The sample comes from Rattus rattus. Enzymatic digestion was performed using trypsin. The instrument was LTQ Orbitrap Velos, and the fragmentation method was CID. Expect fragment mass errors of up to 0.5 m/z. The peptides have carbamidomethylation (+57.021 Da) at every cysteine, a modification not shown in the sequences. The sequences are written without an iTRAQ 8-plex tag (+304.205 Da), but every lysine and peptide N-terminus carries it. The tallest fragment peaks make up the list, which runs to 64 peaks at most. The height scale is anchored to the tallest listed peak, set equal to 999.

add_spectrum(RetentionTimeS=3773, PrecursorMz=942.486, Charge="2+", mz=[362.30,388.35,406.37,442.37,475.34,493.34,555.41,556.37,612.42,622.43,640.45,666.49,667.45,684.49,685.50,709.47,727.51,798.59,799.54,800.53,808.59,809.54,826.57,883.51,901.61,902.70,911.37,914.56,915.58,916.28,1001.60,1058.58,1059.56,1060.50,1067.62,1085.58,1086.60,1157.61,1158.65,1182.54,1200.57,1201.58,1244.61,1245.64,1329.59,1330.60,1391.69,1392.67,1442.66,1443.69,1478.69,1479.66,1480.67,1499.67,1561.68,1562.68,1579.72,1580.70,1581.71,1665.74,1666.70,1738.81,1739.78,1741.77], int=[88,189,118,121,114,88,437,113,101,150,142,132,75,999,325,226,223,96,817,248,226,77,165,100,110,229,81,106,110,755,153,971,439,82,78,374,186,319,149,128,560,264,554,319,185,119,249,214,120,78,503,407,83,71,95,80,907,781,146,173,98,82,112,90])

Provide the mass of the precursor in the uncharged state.
Applying (m/z − 1.00728) × 2 yields 1882.957 Da.

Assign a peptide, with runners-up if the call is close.
TSFSVGSDDELGPIR
Estimated probability: 99%

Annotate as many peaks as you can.
y4: 442.37
y5 +L: 555.41
y6 +E: 684.49
y7 +D: 799.54
y8 +D: 914.56
y9 +S: 1001.60
y10 +G: 1058.58
y11 +V: 1157.61
y12 +S: 1244.61
y13 +F: 1391.69
y14 +S: 1478.69
b1 +T: 406.37
b2 +S: 493.34
b3 +F: 640.45
b4 +S: 727.51
b5 +V: 826.57
b6 +G: 883.51
b8 +SD: 1085.58
b9 +D: 1200.57
b10 +E: 1329.59
b11 +L: 1442.66
b12 +G: 1499.67
y6-H2O: 666.49
b2-H2O: 475.34
b3-H2O: 622.43
b4-H2O: 709.47
b5-H2O: 808.59
b8-H2O: 1067.62
b9-H2O: 1182.54
a3: 612.42
a5: 798.59
y5 isotope: 556.37
y6 isotope: 685.50
y7 isotope: 800.53
b5-H2O isotope: 809.54
y10 isotope: 1059.56
b8 isotope: 1086.60
y11 isotope: 1158.65
b9 isotope: 1201.58
y12 isotope: 1245.64
b10 isotope: 1330.60
y13 isotope: 1392.67
b11 isotope: 1443.69
y14 isotope: 1479.66

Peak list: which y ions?
y4, y5, y6, y7, y8, y9, y10, y11, y12, y13 and y14.

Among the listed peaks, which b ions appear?
b1, b2, b3, b4, b5, b6, b8, b9, b10, b11 and b12.

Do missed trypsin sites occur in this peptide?
There are none.

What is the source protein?
Rho GTPase-activating protein 35 (Arhgap35, P81128, Rattus norvegicus), residues 1173 to 1187.